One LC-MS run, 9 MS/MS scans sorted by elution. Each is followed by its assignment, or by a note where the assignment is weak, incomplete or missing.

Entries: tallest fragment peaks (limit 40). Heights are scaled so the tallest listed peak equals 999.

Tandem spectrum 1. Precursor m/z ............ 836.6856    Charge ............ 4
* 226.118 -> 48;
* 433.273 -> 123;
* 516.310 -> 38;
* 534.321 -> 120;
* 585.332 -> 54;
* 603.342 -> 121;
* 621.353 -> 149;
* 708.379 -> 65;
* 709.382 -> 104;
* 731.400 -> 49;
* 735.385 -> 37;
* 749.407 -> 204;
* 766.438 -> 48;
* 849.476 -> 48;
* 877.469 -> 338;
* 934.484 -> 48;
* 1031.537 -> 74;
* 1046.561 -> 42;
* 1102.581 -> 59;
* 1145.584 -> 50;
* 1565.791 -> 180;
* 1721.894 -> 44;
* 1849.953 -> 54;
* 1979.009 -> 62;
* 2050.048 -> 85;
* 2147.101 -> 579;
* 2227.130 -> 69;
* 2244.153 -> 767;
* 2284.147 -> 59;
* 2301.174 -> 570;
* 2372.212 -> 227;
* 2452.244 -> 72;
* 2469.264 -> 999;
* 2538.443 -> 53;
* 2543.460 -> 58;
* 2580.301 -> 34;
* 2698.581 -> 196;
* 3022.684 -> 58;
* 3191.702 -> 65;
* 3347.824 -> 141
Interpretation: (tmtpro)-QTSQQPAGPPAQQRPPPQGGPPQ(deam)PGPGPQR
Estimated confidence: 85%
Competing matches: something unlisted (prob. 15%)
Organism: Rattus norvegicus
Annotated peaks:
708.379  y7
433.273  b1
534.321  b2
621.353  b3
749.407  b4
877.469  b5
1102.581  b8
516.310  b2-H2O
603.342  b3-H2O
731.400  b4-H2O
849.476  a5
226.118  internal-PAG

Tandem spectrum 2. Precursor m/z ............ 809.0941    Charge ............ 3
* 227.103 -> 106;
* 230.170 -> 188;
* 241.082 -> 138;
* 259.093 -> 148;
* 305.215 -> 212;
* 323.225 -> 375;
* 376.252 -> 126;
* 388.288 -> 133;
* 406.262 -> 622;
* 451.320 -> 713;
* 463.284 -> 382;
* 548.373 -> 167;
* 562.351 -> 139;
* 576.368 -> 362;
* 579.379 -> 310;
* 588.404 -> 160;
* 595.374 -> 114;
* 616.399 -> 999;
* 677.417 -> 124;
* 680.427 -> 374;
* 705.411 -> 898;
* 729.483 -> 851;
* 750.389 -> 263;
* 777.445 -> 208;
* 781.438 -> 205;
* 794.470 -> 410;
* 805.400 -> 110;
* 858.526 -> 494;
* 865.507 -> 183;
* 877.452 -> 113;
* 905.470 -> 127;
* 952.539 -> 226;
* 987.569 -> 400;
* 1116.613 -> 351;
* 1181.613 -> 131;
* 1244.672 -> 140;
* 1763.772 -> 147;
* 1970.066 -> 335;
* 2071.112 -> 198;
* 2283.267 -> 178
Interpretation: (tmtpro)-TPIIEEEQNN(deam)SANTQK(tmtpro)
Estimated confidence: 50%
Competing matches: (tmtpro)-TPIIEEEQN(deam)NSANTQK(tmtpro) (prob. 45%)
Organism: Rattus norvegicus
Annotated peaks (first sequence):
451.320  y1
579.379  y2
680.427  y3
794.470  y4
865.507  y5
952.539  y6
1181.613  y8
406.262  b1
616.399  b3
729.483  b4
858.526  b5
987.569  b6
1116.613  b7
1244.672  b8
562.351  y2-NH3
777.445  y4-NH3
588.404  a3
241.082  internal-EE-H2O
259.093  internal-EE
305.215  whole tag

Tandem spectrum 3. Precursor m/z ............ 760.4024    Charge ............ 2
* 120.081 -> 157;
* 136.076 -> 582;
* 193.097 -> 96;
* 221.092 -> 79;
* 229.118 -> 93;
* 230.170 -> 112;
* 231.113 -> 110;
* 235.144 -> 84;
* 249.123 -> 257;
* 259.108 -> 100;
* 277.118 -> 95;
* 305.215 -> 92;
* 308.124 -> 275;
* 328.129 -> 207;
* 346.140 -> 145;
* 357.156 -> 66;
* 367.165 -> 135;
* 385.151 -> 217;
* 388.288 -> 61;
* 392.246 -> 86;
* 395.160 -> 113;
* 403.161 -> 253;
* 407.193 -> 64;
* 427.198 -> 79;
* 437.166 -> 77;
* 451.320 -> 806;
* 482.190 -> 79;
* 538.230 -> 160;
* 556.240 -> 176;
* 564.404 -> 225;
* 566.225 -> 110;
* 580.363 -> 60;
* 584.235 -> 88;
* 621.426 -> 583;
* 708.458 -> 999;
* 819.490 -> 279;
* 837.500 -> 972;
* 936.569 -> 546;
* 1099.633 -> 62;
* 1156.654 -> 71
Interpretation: EFSGYVESGLK(tmtpro)
Estimated confidence: 99%
Organism: Rattus norvegicus
Annotated peaks:
451.320  y1
564.404  y2
621.426  y3
708.458  y4
837.500  y5
936.569  y6
1099.633  y7
1156.654  y8
277.118  b2
584.235  b5
819.490  y5-H2O
259.108  b2-H2O
346.140  b3-H2O
403.161  b4-H2O
566.225  b5-H2O
249.123  a2
556.240  a5
193.097  internal-GY-CO
221.092  internal-GY
229.118  internal-VE
308.124  internal-SGY
407.193  internal-SGYV
120.081  immonium F
136.076  immonium Y
305.215  whole tag

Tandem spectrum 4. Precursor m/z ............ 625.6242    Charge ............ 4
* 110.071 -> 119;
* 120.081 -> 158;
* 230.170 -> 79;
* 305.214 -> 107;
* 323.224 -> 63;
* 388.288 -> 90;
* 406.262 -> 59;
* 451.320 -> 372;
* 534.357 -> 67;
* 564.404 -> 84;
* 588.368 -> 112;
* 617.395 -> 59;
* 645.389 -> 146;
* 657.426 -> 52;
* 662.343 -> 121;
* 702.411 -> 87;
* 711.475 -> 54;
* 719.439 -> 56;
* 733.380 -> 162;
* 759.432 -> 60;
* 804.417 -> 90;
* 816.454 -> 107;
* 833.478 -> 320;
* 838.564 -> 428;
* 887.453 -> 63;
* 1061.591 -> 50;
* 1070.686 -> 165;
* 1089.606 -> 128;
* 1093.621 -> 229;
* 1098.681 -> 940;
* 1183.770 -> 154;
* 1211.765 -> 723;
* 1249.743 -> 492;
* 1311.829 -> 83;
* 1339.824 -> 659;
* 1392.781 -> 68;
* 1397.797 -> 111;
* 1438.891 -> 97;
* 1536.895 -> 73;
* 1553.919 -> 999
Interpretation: (tmtpro)-TK(tmtpro)PYIQVDIGGGQT(-h2o)K(tmtpro)
Estimated confidence: 90%
Organism: Rattus norvegicus
Annotated peaks:
451.320  y1
534.357  y2
719.439  y4
833.478  y6
1061.591  y8
406.262  b1
838.564  b2
1098.681  b4
1211.765  b5
1339.824  b6
1438.891  b7
1553.919  b8
645.389  y3-NH3
702.411  y4-NH3
759.432  y5-NH3
816.454  y6-NH3
1536.895  b8-NH3
1070.686  a4
1183.770  a5
1311.829  a6
305.214  whole tag

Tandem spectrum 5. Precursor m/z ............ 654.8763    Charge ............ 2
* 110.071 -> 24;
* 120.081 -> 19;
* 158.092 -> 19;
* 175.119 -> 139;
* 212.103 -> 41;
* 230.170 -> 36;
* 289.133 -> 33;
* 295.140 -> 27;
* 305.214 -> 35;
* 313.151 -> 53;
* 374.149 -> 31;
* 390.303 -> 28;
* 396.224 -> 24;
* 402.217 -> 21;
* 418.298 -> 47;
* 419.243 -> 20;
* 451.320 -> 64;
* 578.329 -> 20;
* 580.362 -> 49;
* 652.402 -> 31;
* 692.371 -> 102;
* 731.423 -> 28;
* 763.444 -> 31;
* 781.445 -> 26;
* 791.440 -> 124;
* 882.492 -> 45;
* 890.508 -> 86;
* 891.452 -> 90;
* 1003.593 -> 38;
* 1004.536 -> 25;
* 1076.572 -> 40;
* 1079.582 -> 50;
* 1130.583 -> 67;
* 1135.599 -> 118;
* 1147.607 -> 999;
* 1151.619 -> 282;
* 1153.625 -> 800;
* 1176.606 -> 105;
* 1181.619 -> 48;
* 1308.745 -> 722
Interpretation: (tmtpro)-IC(cam)NVVLMR
Estimated confidence: 99%
Organism: Rattus norvegicus
Peptide ends: one end was not made by the enzyme
Annotated peaks:
175.119  y1
419.243  y3
731.423  y6
891.452  y7
418.298  b1
578.329  b2
692.371  b3
791.440  b4
890.508  b5
1003.593  b6
158.092  y1-NH3
289.133  y2-NH3
402.217  y3-NH3
390.303  a1
763.444  a4
1308.745  p
305.214  whole tag

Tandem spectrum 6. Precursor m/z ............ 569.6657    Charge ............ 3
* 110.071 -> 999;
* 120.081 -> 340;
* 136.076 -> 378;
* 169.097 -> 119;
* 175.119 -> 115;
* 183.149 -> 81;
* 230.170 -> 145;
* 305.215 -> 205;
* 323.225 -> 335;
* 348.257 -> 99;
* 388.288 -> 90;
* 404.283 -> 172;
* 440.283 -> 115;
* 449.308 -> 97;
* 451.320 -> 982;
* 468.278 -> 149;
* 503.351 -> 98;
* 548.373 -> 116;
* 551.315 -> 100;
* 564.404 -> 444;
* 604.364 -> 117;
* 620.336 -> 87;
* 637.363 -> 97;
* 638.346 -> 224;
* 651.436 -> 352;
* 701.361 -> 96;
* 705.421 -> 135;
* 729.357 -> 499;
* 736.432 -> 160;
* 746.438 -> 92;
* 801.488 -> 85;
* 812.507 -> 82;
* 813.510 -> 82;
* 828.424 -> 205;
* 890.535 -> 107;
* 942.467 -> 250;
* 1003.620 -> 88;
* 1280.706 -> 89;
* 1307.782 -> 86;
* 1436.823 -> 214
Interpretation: (tmtpro)-YTC(cam)VNLSIK(tmtpro) at M+1
Estimated confidence: 99%
Annotated peaks:
451.320  y1
564.404  y2
651.436  y3
468.278  b1
729.357  b3
828.424  b4
942.467  b5
551.315  b2-H2O
440.283  a1
701.361  a3
136.076  immonium Y
305.215  whole tag

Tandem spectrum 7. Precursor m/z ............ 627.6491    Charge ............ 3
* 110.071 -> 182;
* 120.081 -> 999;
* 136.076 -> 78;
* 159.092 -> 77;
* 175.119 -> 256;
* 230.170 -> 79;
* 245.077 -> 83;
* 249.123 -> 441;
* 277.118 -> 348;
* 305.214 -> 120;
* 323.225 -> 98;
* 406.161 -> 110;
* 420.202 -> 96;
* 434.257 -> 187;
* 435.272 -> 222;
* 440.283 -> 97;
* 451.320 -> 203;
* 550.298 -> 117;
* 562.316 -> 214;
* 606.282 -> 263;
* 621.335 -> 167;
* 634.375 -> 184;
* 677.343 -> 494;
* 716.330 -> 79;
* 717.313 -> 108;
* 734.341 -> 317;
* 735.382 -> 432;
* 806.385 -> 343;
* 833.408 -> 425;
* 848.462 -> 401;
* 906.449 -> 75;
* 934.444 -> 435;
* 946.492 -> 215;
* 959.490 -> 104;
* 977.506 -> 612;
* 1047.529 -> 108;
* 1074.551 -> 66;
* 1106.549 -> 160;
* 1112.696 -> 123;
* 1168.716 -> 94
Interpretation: (tmtpro)-EQDEQLVQWMNR at M+1
Estimated confidence: 99%
Organism: Rattus norvegicus
Annotated peaks:
175.119  y1
420.202  y3
606.282  y4
734.341  y5
833.408  y6
946.492  y7
1074.551  y8
434.257  b1
562.316  b2
677.343  b3
806.385  b4
934.444  b5
1047.529  b6
717.313  y5-NH3
906.449  a5
159.092  immonium W
305.214  whole tag

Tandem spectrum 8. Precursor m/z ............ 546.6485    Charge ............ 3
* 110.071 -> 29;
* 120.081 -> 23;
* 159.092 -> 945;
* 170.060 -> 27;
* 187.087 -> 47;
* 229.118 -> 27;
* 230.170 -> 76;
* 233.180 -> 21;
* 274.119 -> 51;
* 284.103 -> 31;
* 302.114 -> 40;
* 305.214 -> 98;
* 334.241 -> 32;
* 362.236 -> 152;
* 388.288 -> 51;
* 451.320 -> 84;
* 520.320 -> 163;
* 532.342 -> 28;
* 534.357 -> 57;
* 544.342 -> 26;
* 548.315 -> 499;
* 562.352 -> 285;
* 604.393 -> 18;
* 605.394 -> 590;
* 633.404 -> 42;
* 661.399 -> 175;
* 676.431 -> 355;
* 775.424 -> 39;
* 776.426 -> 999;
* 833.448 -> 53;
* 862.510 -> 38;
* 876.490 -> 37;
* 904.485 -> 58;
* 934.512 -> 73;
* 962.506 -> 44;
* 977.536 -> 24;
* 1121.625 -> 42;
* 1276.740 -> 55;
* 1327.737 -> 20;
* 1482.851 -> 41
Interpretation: (tmtpro)-GWIDWAAT(-h2o)K(tmtpro)
Estimated confidence: 90%
Organism: Rattus norvegicus
Annotated peaks:
451.320  y1
534.357  y2
605.394  y3
676.431  y4
862.510  y5
977.536  y6
362.236  b1
548.315  b2
661.399  b3
776.426  b4
962.506  b5
334.241  a1
520.320  a2
633.404  a3
934.512  a5
229.118  internal-ID
274.119  internal-DW-CO
302.114  internal-DW
159.092  immonium W
305.214  whole tag

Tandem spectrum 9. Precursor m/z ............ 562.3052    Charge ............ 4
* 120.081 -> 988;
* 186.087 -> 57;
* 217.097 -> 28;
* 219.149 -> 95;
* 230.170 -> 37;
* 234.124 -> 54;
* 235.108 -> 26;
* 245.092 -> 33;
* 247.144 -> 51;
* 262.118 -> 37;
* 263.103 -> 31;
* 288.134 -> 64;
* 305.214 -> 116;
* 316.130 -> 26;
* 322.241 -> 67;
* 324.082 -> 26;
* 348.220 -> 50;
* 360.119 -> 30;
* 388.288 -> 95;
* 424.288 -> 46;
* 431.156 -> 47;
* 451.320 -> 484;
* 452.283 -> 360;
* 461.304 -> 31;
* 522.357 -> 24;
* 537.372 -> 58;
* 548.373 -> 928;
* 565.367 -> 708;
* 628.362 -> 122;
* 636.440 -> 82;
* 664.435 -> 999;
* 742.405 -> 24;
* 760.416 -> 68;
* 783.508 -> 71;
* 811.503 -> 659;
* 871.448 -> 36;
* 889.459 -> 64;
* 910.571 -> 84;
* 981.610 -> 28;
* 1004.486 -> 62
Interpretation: (tmtpro)-FLVFVANFDEN(-nh3)DPK(tmtpro)
Estimated confidence: 65%
Competing matches: something unlisted (prob. 35%)
Annotated peaks:
451.320  y1
548.373  y2
760.416  y4
889.459  y5
1004.486  y6
452.283  b1
565.367  b2
664.435  b3
811.503  b4
910.571  b5
981.610  b6
742.405  y4-H2O
871.448  y5-H2O
424.288  a1
537.372  a2
636.440  a3
783.508  a4
186.087  internal-AN
219.149  internal-VF-CO
234.124  internal-NF-CO
235.108  internal-FD-CO
247.144  internal-VF
262.118  internal-NF
263.103  internal-FD
120.081  immonium F
305.214  whole tag

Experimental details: The sample under study is from Rattus norvegicus. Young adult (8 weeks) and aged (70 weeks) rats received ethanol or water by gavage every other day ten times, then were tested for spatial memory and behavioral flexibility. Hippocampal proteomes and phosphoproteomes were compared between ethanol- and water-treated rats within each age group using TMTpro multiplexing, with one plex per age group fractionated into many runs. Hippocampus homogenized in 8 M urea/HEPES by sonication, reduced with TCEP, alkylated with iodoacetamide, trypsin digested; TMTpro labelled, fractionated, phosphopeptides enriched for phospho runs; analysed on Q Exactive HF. Recorded for this sample: material: hippocampus; time: young adult (8 weeks old at start); tmt mix: ethanol gavage and water gavage rats; fraction: 15. Enzyme used for proteolysis: trypsin. Instrument: Q Exactive HF.